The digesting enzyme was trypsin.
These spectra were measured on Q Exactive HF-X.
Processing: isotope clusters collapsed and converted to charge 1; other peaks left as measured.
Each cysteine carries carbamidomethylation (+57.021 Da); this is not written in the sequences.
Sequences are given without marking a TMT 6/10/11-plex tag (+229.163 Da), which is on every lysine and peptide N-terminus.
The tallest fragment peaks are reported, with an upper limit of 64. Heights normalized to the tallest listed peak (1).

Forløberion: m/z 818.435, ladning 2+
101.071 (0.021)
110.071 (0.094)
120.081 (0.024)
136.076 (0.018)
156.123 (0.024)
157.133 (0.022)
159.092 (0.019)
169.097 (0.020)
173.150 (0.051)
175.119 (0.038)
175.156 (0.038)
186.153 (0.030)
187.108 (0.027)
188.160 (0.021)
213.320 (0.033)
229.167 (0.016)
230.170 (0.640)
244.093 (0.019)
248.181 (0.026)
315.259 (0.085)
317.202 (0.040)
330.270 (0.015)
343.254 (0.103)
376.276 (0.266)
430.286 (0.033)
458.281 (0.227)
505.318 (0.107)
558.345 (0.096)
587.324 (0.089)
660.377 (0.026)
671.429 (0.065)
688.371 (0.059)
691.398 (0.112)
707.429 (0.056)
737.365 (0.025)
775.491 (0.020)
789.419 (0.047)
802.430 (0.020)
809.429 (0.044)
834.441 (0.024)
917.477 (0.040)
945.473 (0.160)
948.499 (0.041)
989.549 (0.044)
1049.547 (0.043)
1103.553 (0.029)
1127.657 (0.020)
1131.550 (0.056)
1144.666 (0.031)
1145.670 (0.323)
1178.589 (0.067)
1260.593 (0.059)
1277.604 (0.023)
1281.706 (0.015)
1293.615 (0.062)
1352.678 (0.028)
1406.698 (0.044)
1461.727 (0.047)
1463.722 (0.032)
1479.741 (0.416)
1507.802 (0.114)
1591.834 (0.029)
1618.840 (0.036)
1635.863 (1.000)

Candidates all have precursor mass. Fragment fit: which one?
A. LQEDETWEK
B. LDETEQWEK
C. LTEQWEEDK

Option B. Per candidate, the matched b and y ions number 8 for A, 14 for B and 4 for C.

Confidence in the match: 99%
Fragment annotation: 101.071 (immonium Q), 159.092 (immonium W), 230.170 (intact tag), 315.259 (a(1)), 343.254 (b(1)), 376.276 (y(1)), 430.286 (a(2)), 458.281 (b(2)), 505.318 (y(2)), 587.324 (b(3)), 660.377 (a(4)), 688.371 (b(4)), 691.398 (y(3)), 802.430 (y(4)-NH3), 809.429 (prec-H2O++), 917.477 (a(6)), 945.473 (b(6)), 948.499 (y(5)), 1049.547 (y(6)), 1103.553 (a(7)), 1131.550 (b(7)), 1178.589 (y(7)), 1260.593 (b(8)), 1293.615 (y(8)), 1635.863 (prec)